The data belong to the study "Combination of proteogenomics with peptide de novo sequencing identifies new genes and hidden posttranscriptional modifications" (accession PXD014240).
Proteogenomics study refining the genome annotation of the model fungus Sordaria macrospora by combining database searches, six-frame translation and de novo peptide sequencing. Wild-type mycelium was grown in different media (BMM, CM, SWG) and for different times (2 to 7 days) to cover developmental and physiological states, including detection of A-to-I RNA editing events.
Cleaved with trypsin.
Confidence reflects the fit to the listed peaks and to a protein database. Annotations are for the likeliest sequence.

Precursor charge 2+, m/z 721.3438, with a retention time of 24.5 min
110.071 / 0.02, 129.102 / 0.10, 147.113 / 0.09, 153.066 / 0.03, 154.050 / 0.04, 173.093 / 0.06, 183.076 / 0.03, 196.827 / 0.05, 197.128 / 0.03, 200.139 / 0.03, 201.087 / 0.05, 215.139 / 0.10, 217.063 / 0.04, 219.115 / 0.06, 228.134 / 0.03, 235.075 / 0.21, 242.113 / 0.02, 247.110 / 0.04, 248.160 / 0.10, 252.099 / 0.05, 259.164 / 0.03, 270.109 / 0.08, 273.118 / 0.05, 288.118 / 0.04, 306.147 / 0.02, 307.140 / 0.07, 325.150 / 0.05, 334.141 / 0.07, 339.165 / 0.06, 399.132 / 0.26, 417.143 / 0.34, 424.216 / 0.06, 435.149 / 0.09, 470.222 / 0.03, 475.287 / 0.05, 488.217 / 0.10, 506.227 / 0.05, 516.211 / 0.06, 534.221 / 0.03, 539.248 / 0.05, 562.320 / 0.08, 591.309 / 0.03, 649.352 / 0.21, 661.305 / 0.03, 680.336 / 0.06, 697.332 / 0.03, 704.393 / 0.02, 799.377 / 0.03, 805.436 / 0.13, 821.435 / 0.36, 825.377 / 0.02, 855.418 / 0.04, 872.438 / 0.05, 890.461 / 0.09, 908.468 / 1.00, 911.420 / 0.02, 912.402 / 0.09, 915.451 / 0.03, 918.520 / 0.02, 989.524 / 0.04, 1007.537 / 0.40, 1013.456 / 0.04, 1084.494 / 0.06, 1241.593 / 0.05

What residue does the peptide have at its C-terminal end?
K, that is, lysine.

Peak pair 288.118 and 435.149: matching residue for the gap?
The gap equals 147.031 and corresponds to methionine (M) with oxidation, which has a residue mass of 147.035.

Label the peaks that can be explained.
147.113 = y1; 248.160 = y2; 475.287 = y4; 562.320 = y5; 649.352 = y6; 821.435 = y8; 908.468 = y9; 1007.537 = y10; 1241.593 = y12; 201.087 = b2; 288.118 = b3; 435.149 = b4; 534.221 = b5; 129.102 = y1-H2O; 890.461 = y9-H2O; 989.524 = y10-H2O; 183.076 = b2-H2O; 270.109 = b3-H2O; 417.143 = b4-H2O; 470.222 = b5-CH4SO; 516.211 = b5-H2O; 173.093 = a2; 506.227 = a5; 197.128 = LT-H2O internal; 200.139 = NL-CO internal; 215.139 = LT internal; 217.063 = SM(ox)-H2O internal; 219.115 = M(ox)V-CO internal; 228.134 = NL internal; 235.075 = SM(ox) internal; 247.110 = M(ox)V internal; 334.141 = SM(ox)V internal

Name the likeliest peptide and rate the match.
EASM(ox)VSTASSNLTK (0.99)

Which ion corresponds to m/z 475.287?
The signal at m/z 475.287 is annotated y4: the last 4 residues (NLTK), charge 1+.

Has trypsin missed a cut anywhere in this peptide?
None present.

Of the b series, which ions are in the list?
b2, b3, b4 and b5.